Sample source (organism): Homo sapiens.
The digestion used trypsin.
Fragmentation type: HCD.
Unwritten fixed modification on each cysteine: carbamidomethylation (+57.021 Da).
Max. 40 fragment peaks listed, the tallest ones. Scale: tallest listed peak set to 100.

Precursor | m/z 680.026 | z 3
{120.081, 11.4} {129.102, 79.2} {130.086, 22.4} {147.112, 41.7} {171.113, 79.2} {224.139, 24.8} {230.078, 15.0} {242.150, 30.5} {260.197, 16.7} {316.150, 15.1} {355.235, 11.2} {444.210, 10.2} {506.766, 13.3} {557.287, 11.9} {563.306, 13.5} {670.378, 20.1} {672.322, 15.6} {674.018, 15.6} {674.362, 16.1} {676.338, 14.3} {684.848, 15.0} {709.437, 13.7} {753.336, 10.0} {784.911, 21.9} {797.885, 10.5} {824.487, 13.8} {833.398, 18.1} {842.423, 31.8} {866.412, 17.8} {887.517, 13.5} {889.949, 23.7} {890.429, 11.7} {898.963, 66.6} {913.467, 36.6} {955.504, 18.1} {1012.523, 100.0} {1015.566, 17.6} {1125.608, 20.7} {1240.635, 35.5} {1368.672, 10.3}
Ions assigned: y1 (147.112); y2 (260.197); y6 (709.437); y8 (955.504); y9 (1012.523); y9^2+ (506.766); y10 (1125.608); y10^2+ (563.306); y11 (1240.635); y12^2+ (684.848); y14^2+ (784.911); y15^2+ (842.423); y16^2+ (898.963); b2 (242.150); b3 (355.235); b5 (557.287); b6 (670.378); b8 (913.467); b14^2+ (797.885); b15^2+ (833.398); b16^2+ (889.949); y1-18 (129.102); y1-17 (130.086); y12-17^2+ (676.338); b2-18 (224.139); parent-18^3+ (674.018); internal-IG (171.113); internal-LDS (316.150); internal-DSLQ (444.210)
Best hit: (ac)-AKLDSLQDIGMDHQALLK
Reliability: firm, 99%
Modifications: acetylation on the N-terminus
Source protein: Nucleobindin-2 (NUCB2, P80303)
Protein positions: 120-137
Protein's organism: Homo sapiens
Measured neutral mass: 2037.056 Da